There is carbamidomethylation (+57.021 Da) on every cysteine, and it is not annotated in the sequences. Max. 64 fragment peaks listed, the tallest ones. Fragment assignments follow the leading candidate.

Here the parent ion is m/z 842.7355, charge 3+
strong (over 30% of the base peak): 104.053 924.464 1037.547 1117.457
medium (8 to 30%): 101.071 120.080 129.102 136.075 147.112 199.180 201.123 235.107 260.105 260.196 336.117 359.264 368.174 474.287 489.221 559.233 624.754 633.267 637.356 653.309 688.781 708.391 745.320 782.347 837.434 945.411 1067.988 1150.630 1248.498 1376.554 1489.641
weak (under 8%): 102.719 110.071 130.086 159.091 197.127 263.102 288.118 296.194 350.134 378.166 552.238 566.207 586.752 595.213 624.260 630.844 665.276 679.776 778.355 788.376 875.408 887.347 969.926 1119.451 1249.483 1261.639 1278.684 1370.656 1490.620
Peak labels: 101.071 (Imm-Q), 104.053 (Imm-M), 110.071 (Imm-H), 129.102 (y1-18), 130.086 (y1-17), 136.075 (Imm-Y), 147.112 (y1), 201.123 (int IS), 235.107 (int AY), 260.105 (int MQ), 260.196 (y2), 288.118 (int SEA), 336.117 (int YGD), 350.134 (int EYG), 359.264 (y3), 368.174 (b3), 378.166 (int YDV), 474.287 (y4), 559.233 (b10^2), 624.754 (b11^2), 630.844 (y11-18^2), 637.356 (y5), 653.309 (b6), 679.776 (b12-18^2), 688.781 (b12^2), 708.391 (y6), 745.320 (b13^2), 782.347 (b7), 837.434 (y7), 924.464 (y8), 945.411 (b8), 1037.547 (y9), 1117.457 (b10), 1150.630 (y10), 1248.498 (b11), 1278.684 (y11), 1376.554 (b12), 1489.641 (b13)
What it could be:
#1 MVHN[+0.9840]GIEYGDMQLISEAYDVLK - 95%
Formula: C111H172N26O37S2
Backbone bonds with an ion: 16 of 21
Measured neutral mass: 2525.185 Da
Order taken from the database: M1-H3, N4-I6, G9-D10

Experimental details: Sample from Marchantia polymorpha. Recorded for this sample: run type: fraction series; material: thallus with rhizoids; pooled conditions: Tak-1, Tak-2, Mpfer-1, Mpmri-1; extract: strong cation exchange fractionation; fraction: SCX fraction 7. Proteins were digested with trypsin. MS2 spectra: HCD, acquired on Q Exactive Plus.